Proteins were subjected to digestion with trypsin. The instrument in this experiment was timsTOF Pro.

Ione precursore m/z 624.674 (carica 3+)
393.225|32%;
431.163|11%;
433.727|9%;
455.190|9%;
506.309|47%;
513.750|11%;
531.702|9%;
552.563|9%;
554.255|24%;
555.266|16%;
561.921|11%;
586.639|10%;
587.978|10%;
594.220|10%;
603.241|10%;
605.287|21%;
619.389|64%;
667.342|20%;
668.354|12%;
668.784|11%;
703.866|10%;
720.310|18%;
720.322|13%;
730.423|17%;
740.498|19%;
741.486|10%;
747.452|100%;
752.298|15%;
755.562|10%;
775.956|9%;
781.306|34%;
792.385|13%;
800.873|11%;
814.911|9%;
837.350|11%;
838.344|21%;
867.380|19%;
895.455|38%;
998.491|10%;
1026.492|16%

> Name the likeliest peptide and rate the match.
  TSEHVLIDMVQLLFAR, 99%

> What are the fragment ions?
y3	393.225
b4	455.190
y4	506.309
b9 2+	513.750
b5	554.255
y5	619.389
b6	667.342
y6-NH3	730.423
y6	747.452
b8	895.455
b9	1026.492

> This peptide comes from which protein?
SEC7 domain-containing protein (XAT740_LOCUS31950, A0A815HXJ9, Adineta ricciae), residues 222 to 237; the same sequence is also encoded elsewhere (other genes: 21).

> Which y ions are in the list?
y3, y4, y5 and y6.